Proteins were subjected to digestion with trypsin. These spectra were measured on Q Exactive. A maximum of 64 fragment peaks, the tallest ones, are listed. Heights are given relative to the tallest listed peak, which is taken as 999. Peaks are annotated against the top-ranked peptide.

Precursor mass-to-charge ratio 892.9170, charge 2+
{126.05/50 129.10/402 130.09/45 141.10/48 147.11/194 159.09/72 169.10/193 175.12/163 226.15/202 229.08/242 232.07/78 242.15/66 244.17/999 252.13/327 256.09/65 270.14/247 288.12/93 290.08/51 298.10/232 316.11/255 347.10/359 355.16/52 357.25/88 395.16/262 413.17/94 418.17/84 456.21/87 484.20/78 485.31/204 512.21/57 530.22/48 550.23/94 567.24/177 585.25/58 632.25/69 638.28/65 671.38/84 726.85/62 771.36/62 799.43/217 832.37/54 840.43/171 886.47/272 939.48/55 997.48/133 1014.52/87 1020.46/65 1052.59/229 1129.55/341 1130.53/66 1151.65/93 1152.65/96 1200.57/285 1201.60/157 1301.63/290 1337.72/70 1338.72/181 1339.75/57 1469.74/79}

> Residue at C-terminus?
Lysine [K].

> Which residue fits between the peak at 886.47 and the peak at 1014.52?
The interval measures 128.05 and matches glutamine (Q), residue mass 128.06.

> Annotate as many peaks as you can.
147.11 (y1), 244.17 (y2), 357.25 (y3), 485.31 (y5), 671.38 (y7), 799.43 (y9), 886.47 (y10), 1014.52 (y11), 1129.55 (y12), 1200.57 (y13), 1301.63 (y14), 1469.74 (y16), 229.08 (b2), 316.11 (b3), 413.17 (b4), 484.20 (b5), 585.25 (b6), 129.10 (y1-H2O), 130.09 (y1-NH3), 226.15 (y2-H2O), 997.48 (y11-NH3), 726.85 (y16-NH3 2+), 298.10 (b3-H2O), 395.16 (b4-H2O), 567.24 (b6-H2O), 638.28 (b7-H2O), 288.12 (a3), 456.21 (a5), 141.10 (PA-CO internal), 169.10 (PA internal), 242.15 (GAL internal), 252.13 (PAT-H2O internal), 270.14 (PAT internal)

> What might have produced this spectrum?
[Acetyl]-ADSPATADQSGAGEGALPK, probability 99%

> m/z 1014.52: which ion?
The peak at m/z 1014.52 is assigned to y11, which represents the last 11 residues (QSGAGEGALPK), charge 1+.

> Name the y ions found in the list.
y1, y2, y3, y5, y7, y9, y10, y11, y12, y13, y14 and y16.

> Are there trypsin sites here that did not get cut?
It has none.

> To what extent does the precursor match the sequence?
m/z (calc) = 892.9185; error = -1.7 ppm.